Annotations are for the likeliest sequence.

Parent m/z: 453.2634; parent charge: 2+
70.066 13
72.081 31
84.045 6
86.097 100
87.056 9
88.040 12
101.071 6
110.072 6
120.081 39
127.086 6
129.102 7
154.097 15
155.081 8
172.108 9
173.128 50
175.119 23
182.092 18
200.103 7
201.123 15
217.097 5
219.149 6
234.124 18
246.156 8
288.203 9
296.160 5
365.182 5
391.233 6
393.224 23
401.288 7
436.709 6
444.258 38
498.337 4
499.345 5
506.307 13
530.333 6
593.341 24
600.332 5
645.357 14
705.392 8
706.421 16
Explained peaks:
Q-NH3 immonium: 84.045
L/I immonium: 86.097
a1+: 101.071
F immonium: 120.081
a2+: 172.108
internal LS-CO: 173.128
y1+: 175.119
b2-H2O+: 182.092
b2+: 200.103
internal LS: 201.123
y2+: 246.156
b3-NH3+: 296.160
y3+: 393.224
p-H2O++: 444.258
y4+: 506.307
y5+: 593.341
y6+: 706.421
Candidate: QALSIFAR [secure]
Modifications: none | Explained intensity: 65% | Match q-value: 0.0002 | From protein: Uncharacterized protein (NEMVEDRAFT_v1g162091, A7RRZ1) | Residues: 221-228 | Precursor neutral mass: 904.512 Da | Residues the ladder does not order: Q1-A2

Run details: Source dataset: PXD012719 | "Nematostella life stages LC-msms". This one is from Nematostella vectensis. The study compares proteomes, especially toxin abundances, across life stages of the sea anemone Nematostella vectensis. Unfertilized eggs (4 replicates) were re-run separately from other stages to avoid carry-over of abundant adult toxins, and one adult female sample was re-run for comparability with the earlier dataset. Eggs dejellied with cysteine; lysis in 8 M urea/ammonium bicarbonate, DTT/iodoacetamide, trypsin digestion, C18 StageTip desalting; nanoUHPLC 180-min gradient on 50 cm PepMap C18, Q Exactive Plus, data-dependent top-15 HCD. Protease used: trypsin. Fragment ions were generated by HCD.